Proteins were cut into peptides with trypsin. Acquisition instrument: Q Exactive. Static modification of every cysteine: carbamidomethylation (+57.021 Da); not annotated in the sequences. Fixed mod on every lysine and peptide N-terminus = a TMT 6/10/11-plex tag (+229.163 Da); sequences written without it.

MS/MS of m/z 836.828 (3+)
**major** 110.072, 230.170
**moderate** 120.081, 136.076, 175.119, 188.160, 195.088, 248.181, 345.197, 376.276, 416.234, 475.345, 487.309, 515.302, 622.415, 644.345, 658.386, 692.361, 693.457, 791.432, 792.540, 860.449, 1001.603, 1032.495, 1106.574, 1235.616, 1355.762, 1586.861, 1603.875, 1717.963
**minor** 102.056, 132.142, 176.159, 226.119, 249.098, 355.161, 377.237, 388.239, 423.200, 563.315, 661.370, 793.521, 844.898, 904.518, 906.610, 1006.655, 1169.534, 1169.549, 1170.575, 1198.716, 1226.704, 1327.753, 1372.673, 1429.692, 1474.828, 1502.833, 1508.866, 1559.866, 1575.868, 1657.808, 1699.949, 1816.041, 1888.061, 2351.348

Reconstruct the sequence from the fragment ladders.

A precursor at m/z 836.828 with charge 3+ means a neutral mass of 2507.462 Da.

For the y series, read from the C-terminus and start from water plus a proton (19.018):
y1 376.276: +357.258 = K(+229.16)
y2 475.345: +99.069 = V
y3 622.415: +147.070 = F
y4 693.457: +71.042 = A
y 1006.655: +313.198 = unidentified residues
The whole peptide (MH+) lies 1501.81 above the last y ion, matching unidentified residues

b series (read from the N-terminus; start 1.007, a proton):
b1 345.197: +344.190 = D with the terminal +229.16
b2 416.234: +71.037 = A
b3 515.302: +99.068 = V
b4 644.345: +129.043 = E
b5 1001.603: +357.258 = K(+229.16)
b7 1226.704: +225.101 = perhaps P + Q (order unknown)
b8 1355.762: +129.058 = E
b9 1502.833: +147.071 = F
b10 1603.875: +101.042 = T
b12 1816.041: +212.166 = perhaps L/I + V (order unknown)

What the steps support is DAVEK(225.101 Da)EFT(212.166 Da)AFVK; they leave the rest open.

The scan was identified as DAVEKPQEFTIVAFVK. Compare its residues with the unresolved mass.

PQ weighs 225.111, for the gap of 225.101.
IV weighs 212.152, for the gap of 212.166.
The whole peptide comes to 2507.461 Da, against 2507.462 measured.

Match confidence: 99%
Ions assigned: 230.170 (cleaved tag), 376.276 (y1), 693.457 (y4), 1001.603 (b5), 475.345 (y2), 622.415 (y3), 1603.875 (b10), 345.197 (b1), 1355.762 (b8), 644.345 (b4), 416.234 (b2), 1586.861 (b10-NH3), 120.081 (imm F), 515.302 (b3), 487.309 (a3), 1502.833 (b9), 1226.704 (b7), 1699.949 (b11-NH3), 388.239 (a2), 1816.041 (b12), 1198.716 (a7), 1474.828 (a9), 1006.655 (y7), 102.056 (imm E), 355.161 (int(PQE))